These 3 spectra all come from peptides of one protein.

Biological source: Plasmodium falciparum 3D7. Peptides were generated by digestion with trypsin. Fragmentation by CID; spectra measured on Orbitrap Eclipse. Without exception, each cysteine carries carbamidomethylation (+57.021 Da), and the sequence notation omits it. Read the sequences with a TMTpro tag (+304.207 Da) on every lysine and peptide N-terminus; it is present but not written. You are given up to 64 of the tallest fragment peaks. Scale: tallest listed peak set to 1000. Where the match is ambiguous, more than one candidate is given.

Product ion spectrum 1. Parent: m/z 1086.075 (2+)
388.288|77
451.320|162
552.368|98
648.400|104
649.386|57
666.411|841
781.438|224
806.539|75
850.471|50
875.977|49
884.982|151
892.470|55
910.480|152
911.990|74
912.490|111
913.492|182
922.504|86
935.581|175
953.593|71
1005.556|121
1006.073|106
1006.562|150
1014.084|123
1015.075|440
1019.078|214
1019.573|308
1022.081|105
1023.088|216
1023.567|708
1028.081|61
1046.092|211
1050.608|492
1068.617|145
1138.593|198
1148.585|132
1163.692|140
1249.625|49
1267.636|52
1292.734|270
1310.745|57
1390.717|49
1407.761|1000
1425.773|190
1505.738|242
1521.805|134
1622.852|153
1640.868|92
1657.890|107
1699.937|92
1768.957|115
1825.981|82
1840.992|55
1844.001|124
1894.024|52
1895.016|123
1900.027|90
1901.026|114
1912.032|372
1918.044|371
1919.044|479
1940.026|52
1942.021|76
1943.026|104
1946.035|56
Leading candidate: S(ph)KEDIEDNTK [near certain, 99%]
Fragment ions:
y1 451.32
y2 552.37
y3-H2O 648.40
y3-NH3 649.39
y3 666.41
y4 781.44
b2-H3PO4 806.54
y9++ 850.47
y5-H2O 892.47
y5 910.48
b3-H3PO4 935.58
a3 1005.56
a3 isotope 1006.56
y6 1023.57
b4-H3PO4 1050.61
y7 1138.59
b4 1148.59
b5-H3PO4 1163.69
y8-H2O 1249.63
y8 1267.64
b6-H3PO4 1292.73
b6 1390.72
b7-H3PO4 1407.76
b7 1505.74
b8-H3PO4 1521.81
b9-H3PO4 1622.85
y9 1699.94

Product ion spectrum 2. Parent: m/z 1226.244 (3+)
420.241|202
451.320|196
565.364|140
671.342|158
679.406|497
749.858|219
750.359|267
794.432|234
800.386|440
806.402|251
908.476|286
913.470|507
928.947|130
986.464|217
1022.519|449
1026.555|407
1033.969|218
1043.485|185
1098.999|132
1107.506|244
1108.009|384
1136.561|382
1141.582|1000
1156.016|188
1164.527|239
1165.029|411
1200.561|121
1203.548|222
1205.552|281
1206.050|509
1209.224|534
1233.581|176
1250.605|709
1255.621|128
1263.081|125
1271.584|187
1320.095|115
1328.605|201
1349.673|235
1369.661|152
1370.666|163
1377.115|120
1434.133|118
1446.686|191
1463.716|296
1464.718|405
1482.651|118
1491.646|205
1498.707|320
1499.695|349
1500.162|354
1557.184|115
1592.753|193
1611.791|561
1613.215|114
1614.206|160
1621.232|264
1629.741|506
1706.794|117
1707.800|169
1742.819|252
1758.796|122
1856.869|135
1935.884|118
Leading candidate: DNHEILDNNEIMNNNENVNNNNDNNK [near certain, 99%]
Fragment ions:
b1 420.24
y1 451.32
y2 565.36
b3 671.34
y3 679.41
b10++ 749.86
b10++ isotope 750.36
y4 794.43
b4 800.39
b11++ 806.40
y5 908.48
b5 913.47
b13++ 928.95
y6 1022.52
b6 1026.56
b16-NH3++ 1099.00
b16++ 1107.51
b16++ isotope 1108.01
y7 1136.56
b7 1141.58
b17-NH3++ 1156.02
b17++ 1164.53
b17++ isotope 1165.03
b18-NH3++ 1205.55
b18-NH3++ isotope 1206.05
y8-NH3 1233.58
y8 1250.61
b8 1255.62
y9 1349.67
b9 1369.66
b9 isotope 1370.67
y10-NH3 1446.69
y10 1463.72
y10 isotope 1464.72
b10 1498.71
y11 1592.75
b11 1611.79
y12 1706.79
y12 isotope 1707.80
b12 1742.82
b13 1856.87

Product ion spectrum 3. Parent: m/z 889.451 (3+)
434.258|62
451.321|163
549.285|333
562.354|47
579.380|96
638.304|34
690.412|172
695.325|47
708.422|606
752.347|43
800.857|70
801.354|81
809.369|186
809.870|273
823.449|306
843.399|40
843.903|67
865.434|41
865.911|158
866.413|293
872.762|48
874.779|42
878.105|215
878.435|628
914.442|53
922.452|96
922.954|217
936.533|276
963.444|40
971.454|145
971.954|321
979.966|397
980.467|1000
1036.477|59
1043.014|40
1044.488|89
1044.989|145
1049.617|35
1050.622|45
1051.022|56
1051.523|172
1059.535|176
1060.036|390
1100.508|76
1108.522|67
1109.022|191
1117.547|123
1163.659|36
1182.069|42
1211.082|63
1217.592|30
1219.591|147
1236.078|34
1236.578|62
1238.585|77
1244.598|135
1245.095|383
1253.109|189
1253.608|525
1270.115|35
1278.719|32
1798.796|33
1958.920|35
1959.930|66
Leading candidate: EDNNRNNNNNNILDEQK [near certain, 99%]
Fragment ions:
b1 434.26
y1 451.32
b2 549.29
y2-NH3 562.35
y2 579.38
b8++ 638.30
y3-H2O 690.41
b9++ 695.33
y3 708.42
b10++ 752.35
b11-NH3++ 800.86
b11-NH3++ isotope 801.35
b11++ 809.37
b11++ isotope 809.87
y4 823.45
b12++ 865.91
b12++ isotope 866.41
b13++ 922.45
y5 936.53
b14-NH3++ 971.45
b14-NH3++ isotope 971.95
b14++ 979.97
b15++ 1044.49
b15++ isotope 1044.99
y6 1049.62
y6 isotope 1050.62
y15-NH3++ 1051.02
y15++ 1059.54
y15++ isotope 1060.04
b16++ 1108.52
y7 1163.66
b14 1958.92
b14 isotope 1959.93

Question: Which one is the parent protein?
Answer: histone acetyltransferase (PF3D7_0416400, C0H4A7).

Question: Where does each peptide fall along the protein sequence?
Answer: SKEDIEDNTK (319-328), DNHEILDNNEIMNNNENVNNNNDNNK (370-395), EDNNRNNNNNNILDEQK (958-974).

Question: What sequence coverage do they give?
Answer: covered=53; length=1259 residues; coverage=4%